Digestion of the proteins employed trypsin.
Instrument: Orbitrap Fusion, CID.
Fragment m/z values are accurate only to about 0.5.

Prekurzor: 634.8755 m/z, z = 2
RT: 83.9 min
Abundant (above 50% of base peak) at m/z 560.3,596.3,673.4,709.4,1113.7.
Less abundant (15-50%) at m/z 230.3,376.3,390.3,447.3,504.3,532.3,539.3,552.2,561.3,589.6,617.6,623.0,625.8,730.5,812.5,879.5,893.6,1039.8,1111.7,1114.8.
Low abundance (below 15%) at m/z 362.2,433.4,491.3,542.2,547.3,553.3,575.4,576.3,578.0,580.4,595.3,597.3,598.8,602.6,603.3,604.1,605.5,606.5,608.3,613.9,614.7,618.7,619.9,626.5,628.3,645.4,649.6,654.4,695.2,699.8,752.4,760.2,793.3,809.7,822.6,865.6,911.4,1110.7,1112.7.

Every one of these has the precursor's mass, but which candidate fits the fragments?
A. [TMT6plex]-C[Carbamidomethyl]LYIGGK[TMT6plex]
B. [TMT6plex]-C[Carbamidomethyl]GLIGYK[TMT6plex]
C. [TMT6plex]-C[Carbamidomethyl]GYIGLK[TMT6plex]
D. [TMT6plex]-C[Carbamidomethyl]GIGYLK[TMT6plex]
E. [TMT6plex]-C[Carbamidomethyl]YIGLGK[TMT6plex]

B, sequence [TMT6plex]-C[Carbamidomethyl]GLIGYK[TMT6plex]. The counts of b and y ions that match are 6 for A, 12 for B, 6 for C, 9 for D and 7 for E.

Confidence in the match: firm, 99%
Marked peaks:
596.3 → y3
560.3 → b3
673.4 → b4
709.4 → y4
376.3 → y1
879.5 → y6
390.3 → b1
532.3 → a3
447.3 → b2
730.5 → b5
625.8 → prec-H2O 2+
539.3 → y2
893.6 → b6
561.3 → b3 iso1
362.2 → a1
597.3 → y3 iso1
822.6 → y5
645.4 → a4
542.2 → b3-H2O